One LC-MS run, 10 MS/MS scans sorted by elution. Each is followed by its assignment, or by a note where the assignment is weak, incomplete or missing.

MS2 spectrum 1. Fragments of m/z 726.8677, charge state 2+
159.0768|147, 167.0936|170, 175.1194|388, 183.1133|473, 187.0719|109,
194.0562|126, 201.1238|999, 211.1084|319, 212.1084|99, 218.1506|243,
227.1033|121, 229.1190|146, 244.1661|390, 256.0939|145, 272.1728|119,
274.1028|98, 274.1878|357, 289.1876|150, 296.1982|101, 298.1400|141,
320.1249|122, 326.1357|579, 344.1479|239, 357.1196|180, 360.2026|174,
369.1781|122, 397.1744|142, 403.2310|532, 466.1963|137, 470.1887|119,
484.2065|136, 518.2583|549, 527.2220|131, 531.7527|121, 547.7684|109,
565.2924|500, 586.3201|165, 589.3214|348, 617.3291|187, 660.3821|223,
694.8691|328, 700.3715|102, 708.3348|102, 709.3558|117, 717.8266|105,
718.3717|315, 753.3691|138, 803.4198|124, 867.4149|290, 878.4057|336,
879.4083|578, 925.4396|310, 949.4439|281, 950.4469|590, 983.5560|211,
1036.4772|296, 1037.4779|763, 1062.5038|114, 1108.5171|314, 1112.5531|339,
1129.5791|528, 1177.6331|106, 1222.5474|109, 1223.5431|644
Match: M[+15.9949]QH[+57.0215]GLINPEAAAK
How sure: moderate, 70%
Marked peaks: 201.1238 is y2-NH3, 218.1506 is y2, 289.1876 is y3, 586.3201 is y6, 589.3214 is y11++, 694.8691 is parent-CH4SO++, 700.3715 is y7, 753.3691 is b6, 803.4198 is b7-CH4SO, 867.4149 is b7, 983.5560 is y10, 1177.6331 is y11

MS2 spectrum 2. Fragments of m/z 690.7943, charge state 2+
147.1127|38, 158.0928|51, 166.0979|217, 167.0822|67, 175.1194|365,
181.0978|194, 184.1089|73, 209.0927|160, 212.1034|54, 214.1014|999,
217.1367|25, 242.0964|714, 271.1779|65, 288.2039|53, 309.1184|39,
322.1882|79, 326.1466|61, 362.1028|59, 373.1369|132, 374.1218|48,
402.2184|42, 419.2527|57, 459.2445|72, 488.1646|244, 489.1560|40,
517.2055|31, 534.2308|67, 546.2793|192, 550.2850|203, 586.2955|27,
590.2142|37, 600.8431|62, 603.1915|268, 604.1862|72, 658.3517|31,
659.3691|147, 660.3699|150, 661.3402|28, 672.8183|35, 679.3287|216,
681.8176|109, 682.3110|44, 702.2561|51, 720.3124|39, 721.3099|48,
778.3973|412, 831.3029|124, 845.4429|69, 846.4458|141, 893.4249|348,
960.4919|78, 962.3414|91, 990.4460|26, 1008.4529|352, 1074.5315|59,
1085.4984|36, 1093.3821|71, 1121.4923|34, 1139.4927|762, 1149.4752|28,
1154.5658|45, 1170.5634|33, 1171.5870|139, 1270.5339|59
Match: no confident match

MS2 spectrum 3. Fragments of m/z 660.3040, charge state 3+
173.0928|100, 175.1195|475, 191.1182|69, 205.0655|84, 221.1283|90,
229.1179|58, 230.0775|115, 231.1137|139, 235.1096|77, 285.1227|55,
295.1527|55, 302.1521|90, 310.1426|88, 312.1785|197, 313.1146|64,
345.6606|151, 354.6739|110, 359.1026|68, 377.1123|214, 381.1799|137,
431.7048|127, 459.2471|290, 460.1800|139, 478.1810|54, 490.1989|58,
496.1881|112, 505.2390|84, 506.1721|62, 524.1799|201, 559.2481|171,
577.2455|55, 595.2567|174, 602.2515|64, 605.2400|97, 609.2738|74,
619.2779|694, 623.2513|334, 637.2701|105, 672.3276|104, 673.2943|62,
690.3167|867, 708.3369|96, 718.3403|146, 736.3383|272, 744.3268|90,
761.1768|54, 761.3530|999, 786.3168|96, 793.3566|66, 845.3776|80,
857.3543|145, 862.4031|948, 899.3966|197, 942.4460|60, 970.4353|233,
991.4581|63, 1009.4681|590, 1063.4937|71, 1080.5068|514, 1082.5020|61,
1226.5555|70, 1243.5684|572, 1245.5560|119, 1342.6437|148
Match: IN[+0.9840]GGM[+15.9949]FVYAFTAAC[+57.0215]FHR
How sure: very strong, 98%
Modifications: deamidation on N2, oxidation on M5 and carbamidomethylation on C14 | Mass error: +1.8 ppm | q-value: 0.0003
Marked peaks: 173.0928 is int. TA, 175.1195 is y1, 205.0655 is int. GM[+15.9949], 229.1179 is b2, 230.0775 is int. N[+0.9840]GG, 235.1096 is int. YA, 295.1527 is y2-NH3, 310.1426 is y4++, 312.1785 is y2, 345.6606 is y5++, 377.1123 is int. N[+0.9840]GGM[+15.9949], 381.1799 is y6++, 431.7048 is y7++, 459.2471 is y3, 490.1989 is b5, 505.2390 is y8++, 602.2515 is y4-NH3, 609.2738 is a6, 619.2779 is y4, 637.2701 is b6, 673.2943 is y5-NH3, 690.3167 is y5, 708.3369 is a7, 736.3383 is b7, 744.3268 is y6-NH3, 761.3530 is y6, 845.3776 is y7-NH3, 862.4031 is y7, 899.3966 is b8, 942.4460 is a9, 970.4353 is b9, 991.4581 is y8-H2O, 1009.4681 is y8, 1080.5068 is y9, 1226.5555 is y10-NH3, 1243.5684 is y10, 1342.6437 is y11

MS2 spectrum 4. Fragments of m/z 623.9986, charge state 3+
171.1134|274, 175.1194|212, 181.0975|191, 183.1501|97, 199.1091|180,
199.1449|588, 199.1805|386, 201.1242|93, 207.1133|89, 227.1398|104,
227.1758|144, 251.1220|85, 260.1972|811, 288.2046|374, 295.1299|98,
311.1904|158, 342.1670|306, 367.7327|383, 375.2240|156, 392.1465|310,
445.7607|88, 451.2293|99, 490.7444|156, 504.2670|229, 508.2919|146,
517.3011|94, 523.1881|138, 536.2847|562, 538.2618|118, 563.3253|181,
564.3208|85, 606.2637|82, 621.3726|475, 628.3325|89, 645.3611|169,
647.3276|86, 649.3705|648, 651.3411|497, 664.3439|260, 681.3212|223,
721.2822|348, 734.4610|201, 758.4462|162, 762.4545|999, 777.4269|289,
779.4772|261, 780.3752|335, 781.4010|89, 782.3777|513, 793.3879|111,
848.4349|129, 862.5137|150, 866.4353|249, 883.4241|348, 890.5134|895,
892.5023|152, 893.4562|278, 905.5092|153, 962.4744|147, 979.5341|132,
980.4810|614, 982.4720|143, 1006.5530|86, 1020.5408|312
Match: LLDH[+57.0215]ILQPTMFEDIK
How sure: weak, 40%
Competing matches: [+57.0215]-LLDHILQPTMFEDIK [very weak, 25%]; LLD[+57.0215]HILQPTMFEDIK [very weak, 5%]
The site of the modification is ambiguous.
Marked peaks, assuming the first: 171.1134 is int. PT-CO, 181.0975 is int. PT-H2O, 199.1091 is int. PT, 199.1805 is a2, 227.1758 is b2, 260.1972 is y2, 375.2240 is y3, 392.1465 is int. FED, 445.7607 is b7++, 490.7444 is y8++, 504.2670 is y4, 508.2919 is a4, 523.1881 is int. MFED, 536.2847 is b4, 606.2637 is int. PTMFE, 621.3726 is a5, 649.3705 is b5, 651.3411 is y5, 734.4610 is a6, 762.4545 is b6, 782.3777 is y6, 862.5137 is a7, 883.4241 is y7, 890.5134 is b7, 962.4744 is y8-H2O, 980.4810 is y8

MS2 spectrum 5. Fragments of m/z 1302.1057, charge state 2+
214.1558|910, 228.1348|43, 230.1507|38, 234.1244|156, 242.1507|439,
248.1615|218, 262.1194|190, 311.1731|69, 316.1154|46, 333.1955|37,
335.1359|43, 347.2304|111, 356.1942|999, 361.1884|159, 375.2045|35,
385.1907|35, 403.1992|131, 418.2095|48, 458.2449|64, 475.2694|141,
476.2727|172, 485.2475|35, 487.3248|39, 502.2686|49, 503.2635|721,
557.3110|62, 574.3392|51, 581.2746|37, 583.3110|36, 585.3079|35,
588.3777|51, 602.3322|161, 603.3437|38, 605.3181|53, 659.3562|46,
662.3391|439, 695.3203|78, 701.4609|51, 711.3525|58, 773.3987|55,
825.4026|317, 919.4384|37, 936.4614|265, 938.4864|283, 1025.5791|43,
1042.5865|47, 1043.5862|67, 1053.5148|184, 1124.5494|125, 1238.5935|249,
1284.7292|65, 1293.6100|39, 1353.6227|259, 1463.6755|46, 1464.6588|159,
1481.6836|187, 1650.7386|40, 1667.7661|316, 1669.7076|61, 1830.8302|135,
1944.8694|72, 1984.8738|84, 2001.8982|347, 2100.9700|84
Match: [+57.0215]-AINFVGNYWQDNADLYGEEVTK
How sure: moderate, 75%
Marked peaks: 214.1558 is a2, 228.1348 is int. IN, 230.1507 is y2-H2O, 234.1244 is int. NF-CO, 242.1507 is b2, 248.1615 is y2, 262.1194 is int. NF, 316.1154 is int. GEE, 335.1359 is int. GNY, 347.2304 is y3, 356.1942 is b3, 361.1884 is int. NFV, 375.2045 is int. INF, 418.2095 is int. NFVG, 475.2694 is a4, 476.2727 is y4, 485.2475 is b4-H2O, 503.2635 is b4, 574.3392 is a5, 585.3079 is b5-NH3, 602.3322 is b5, 605.3181 is y5, 659.3562 is b6, 662.3391 is y6, 773.3987 is b7, 825.4026 is y7, 919.4384 is b8-NH3, 936.4614 is b8, 938.4864 is y8, 1053.5148 is y9, 1124.5494 is y10, 1238.5935 is y11, 1293.6100 is parent-NH3++, 1353.6227 is y12, 1463.6755 is y13-H2O, 1464.6588 is y13-NH3, 1481.6836 is y13, 1650.7386 is y14-NH3, 1667.7661 is y14, 1830.8302 is y15, 1944.8694 is y16, 1984.8738 is y17-NH3, 2001.8982 is y17, 2100.9700 is y18

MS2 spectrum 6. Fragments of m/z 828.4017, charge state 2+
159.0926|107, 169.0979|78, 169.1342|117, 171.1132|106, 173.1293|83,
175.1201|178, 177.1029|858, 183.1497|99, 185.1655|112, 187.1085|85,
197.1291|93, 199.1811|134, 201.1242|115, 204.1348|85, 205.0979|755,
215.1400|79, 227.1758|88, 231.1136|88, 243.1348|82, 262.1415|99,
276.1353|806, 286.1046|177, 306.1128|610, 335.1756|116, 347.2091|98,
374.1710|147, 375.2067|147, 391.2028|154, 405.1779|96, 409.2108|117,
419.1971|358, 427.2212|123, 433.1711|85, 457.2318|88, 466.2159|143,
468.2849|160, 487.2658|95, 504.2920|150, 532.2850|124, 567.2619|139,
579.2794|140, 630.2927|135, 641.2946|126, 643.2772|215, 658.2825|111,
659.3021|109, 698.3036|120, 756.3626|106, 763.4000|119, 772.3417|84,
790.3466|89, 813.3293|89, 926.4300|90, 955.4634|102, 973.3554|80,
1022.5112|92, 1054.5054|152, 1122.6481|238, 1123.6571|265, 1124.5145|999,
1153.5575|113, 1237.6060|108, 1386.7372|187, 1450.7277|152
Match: TGM[+15.9949]LLPTLDMTMMK[+57.0215]
How sure: moderate, 75%
Marked peaks: 187.1085 is y1-NH3, 204.1348 is y1, 306.1128 is b3, 335.1756 is y2, 391.2028 is a4, 419.1971 is b4, 427.2212 is int. PTLD, 466.2159 is y3, 468.2849 is b5-CH4SO, 532.2850 is b5, 567.2619 is y4, 698.3036 is y5, 813.3293 is y6, 926.4300 is y7, 1124.5145 is y9, 1237.6060 is y10

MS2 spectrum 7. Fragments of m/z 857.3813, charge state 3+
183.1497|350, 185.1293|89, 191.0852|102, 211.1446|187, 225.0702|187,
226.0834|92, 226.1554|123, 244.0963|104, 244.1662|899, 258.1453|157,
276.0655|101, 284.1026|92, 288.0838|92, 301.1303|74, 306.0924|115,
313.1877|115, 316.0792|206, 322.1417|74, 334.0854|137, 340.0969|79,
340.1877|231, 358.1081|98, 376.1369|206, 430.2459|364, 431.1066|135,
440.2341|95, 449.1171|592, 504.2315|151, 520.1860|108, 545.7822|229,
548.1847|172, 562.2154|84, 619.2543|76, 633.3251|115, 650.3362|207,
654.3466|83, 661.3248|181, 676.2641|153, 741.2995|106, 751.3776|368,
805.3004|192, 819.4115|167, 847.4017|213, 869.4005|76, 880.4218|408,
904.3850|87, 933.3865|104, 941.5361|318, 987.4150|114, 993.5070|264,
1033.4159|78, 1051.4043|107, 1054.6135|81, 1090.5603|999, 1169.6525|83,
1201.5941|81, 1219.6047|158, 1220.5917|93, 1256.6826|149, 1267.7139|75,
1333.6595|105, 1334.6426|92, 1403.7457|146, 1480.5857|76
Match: [+42.0106]-MC[+57.0215]DVKPMM[+15.9949]WNEPLETGYWPK
How sure: moderate, 65%
Competing matches: [+42.0106]-MC[+57.0215]DVKPM[+15.9949]MWNEPLETGYWPK [very weak, 15%]
The site of the modification is ambiguous.
Marked peaks, assuming the first: 183.1497 is int. PL-CO, 211.1446 is int. PL, 226.1554 is y2-H2O, 244.1662 is y2, 276.0655 is int. C[+57.0215]D, 301.1303 is int. WN, 306.0924 is a2, 316.0792 is b2-H2O, 322.1417 is int. TGY, 334.0854 is b2, 340.1877 is int. EPL, 376.1369 is int. PMM[+15.9949], 430.2459 is y3, 431.1066 is b3-H2O, 449.1171 is b3, 504.2315 is int. KPMM[+15.9949], 545.7822 is y9++, 548.1847 is b4, 562.2154 is int. PMM[+15.9949]W, 619.2543 is b9++, 650.3362 is y5, 661.3248 is int. PLETGY, 676.2641 is b10++, 751.3776 is y6, 805.3004 is int. PMM[+15.9949]WNE, 880.4218 is y7, 904.3850 is b7, 987.4150 is b8-CH4SO, 993.5070 is y8, 1033.4159 is b8-H2O, 1051.4043 is b8, 1090.5603 is y9, 1201.5941 is y10-H2O, 1219.6047 is y10, 1333.6595 is y11, 1480.5857 is b11

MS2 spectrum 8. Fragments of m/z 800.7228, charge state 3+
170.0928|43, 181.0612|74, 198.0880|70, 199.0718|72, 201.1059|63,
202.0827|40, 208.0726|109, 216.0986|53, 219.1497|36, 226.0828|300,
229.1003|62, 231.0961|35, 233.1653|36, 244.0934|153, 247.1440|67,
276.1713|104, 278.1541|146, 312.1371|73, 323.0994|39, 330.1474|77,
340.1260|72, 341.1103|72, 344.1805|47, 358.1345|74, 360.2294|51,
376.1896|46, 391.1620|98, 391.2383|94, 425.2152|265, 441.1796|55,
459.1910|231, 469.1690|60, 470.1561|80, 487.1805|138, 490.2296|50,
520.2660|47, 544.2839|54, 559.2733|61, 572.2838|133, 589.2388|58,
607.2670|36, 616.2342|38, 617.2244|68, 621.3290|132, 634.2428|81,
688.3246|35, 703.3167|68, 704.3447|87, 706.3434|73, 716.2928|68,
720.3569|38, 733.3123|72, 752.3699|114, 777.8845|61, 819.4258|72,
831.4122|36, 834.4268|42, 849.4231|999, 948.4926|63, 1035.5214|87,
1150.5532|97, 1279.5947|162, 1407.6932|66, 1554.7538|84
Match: [+42.0106]-NSNEFVIFKEDSVPMTEIMK
How sure: moderate, 80%
Marked peaks: 201.1059 is int. PM-CO, 202.0827 is int. SN, 216.0986 is a2, 219.1497 is int. FV-CO, 226.0828 is b2-H2O, 229.1003 is int. PM, 231.0961 is int. TE, 244.0934 is b2, 247.1440 is int. FV, 276.1713 is int. FK, 278.1541 is y2, 312.1371 is int. PMT-H2O, 330.1474 is int. PMT, 340.1260 is b3-H2O, 341.1103 is b3-NH3, 344.1805 is int. TEI, 358.1345 is b3, 360.2294 is int. FVI, 376.1896 is int. EFV, 391.1620 is int. NEF, 391.2383 is y3, 425.2152 is y7++, 459.1910 is int. PMTE, 469.1690 is b4-H2O, 470.1561 is b4-NH3, 487.1805 is b4, 490.2296 is int. NEFV, 616.2342 is b5-H2O, 617.2244 is b5-NH3, 621.3290 is y5, 634.2428 is b5, 703.3167 is int. PMTEIM, 704.3447 is y12++, 716.2928 is b6-NH3, 733.3123 is b6, 752.3699 is y6, 777.8845 is y13++, 831.4122 is y7-H2O, 834.4268 is y14++, 849.4231 is y7, 948.4926 is y8, 1035.5214 is y9, 1150.5532 is y10, 1279.5947 is y11, 1407.6932 is y12, 1554.7538 is y13

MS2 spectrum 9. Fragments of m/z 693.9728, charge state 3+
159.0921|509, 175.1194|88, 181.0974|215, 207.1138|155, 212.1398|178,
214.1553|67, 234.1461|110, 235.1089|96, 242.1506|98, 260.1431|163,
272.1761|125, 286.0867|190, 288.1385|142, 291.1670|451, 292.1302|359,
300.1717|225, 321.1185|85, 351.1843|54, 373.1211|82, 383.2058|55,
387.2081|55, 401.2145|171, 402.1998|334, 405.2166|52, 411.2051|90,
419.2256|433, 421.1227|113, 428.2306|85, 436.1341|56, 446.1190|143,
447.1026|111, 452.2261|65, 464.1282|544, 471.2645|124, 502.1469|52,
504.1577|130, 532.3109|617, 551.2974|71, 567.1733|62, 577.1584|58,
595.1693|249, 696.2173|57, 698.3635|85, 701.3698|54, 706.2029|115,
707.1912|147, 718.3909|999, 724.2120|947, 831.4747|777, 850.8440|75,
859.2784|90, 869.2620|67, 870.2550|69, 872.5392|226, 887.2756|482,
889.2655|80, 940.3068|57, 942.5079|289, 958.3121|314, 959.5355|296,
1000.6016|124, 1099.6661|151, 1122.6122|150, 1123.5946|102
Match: [+42.0106]-M[+15.9949]NC[+57.0215]MEYAYQLWLQGSK
How sure: moderate, 75%
Marked peaks: 159.0921 is immonium W, 207.1138 is int. YA-CO, 214.1553 is int. QL-CO, 234.1461 is y2, 235.1089 is int. YA, 242.1506 is int. QL, 272.1761 is int. LW-CO, 286.0867 is b2-H2O, 291.1670 is y3, 292.1302 is int. YQ, 300.1717 is int. LW, 351.1843 is y6-NH3++, 401.2145 is y4-H2O, 402.1998 is y4-NH3, 405.2166 is int. YQL, 419.2256 is y4, 421.1227 is int. C[+57.0215]ME, 428.2306 is int. QLW, 436.1341 is a3, 446.1190 is b3-H2O, 447.1026 is b3-NH3, 464.1282 is b3, 471.2645 is y8-H2O++, 532.3109 is y5, 567.1733 is a4, 577.1584 is b4-H2O, 595.1693 is b4, 696.2173 is a5, 701.3698 is y6-NH3, 706.2029 is b5-H2O, 707.1912 is b5-NH3, 718.3909 is y6, 724.2120 is b5, 831.4747 is y7, 859.2784 is a6, 869.2620 is b6-H2O, 870.2550 is b6-NH3, 887.2756 is b6, 940.3068 is b7-H2O, 942.5079 is y8-NH3, 958.3121 is b7, 959.5355 is y8

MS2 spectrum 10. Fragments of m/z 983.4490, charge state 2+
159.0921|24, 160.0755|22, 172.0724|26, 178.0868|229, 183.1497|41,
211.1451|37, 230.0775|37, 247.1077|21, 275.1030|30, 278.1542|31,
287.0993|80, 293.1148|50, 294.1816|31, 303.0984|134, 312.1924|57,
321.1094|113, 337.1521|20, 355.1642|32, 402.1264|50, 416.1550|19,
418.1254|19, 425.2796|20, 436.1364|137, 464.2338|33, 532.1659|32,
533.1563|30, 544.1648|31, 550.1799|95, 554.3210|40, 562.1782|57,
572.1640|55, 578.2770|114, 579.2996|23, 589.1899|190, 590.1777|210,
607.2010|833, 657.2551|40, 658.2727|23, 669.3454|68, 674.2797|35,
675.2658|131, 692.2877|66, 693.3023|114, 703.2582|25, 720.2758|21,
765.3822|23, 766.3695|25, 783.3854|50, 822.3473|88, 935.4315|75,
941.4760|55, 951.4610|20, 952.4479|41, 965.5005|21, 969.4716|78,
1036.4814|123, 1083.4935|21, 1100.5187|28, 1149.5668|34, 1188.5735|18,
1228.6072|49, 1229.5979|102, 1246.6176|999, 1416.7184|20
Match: [+42.0106]-YDDNGIPLTLEDNWMK
How sure: moderate, 70%
Marked peaks: 159.0921 is immonium W, 172.0724 is int. NG, 178.0868 is a1, 183.1497 is int. IP-CO, 211.1451 is int. IP, 230.0775 is int. DN, 278.1542 is y2, 287.0993 is int. DNG, 293.1148 is a2, 294.1816 is int. PLT-H2O, 303.0984 is b2-H2O, 312.1924 is int. PLT, 321.1094 is b2, 402.1264 is int. DDNG, 416.1550 is int. DNW, 418.1254 is b3-H2O, 425.2796 is int. IPLT, 436.1364 is b3, 464.2338 is y3, 532.1659 is b4-H2O, 533.1563 is b4-NH3, 550.1799 is b4, 554.3210 is int. PLTLE, 578.2770 is y4, 589.1899 is b5-H2O, 590.1777 is b5-NH3, 607.2010 is b5, 669.3454 is int. PLTLED, 693.3023 is y5, 703.2582 is b6-NH3, 822.3473 is y6, 935.4315 is y7, 1036.4814 is y8, 1149.5668 is y9, 1228.6072 is y10-H2O, 1229.5979 is y10-NH3, 1246.6176 is y10, 1416.7184 is y12

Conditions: The sample originates from Bombyx mori. Sample details: material: whole animal; time: pupa, day 3 post-pupation; stage: pupa. For digestion, trypsin was used. Instrument: Orbitrap Exploris 480 (fragmentation by HCD).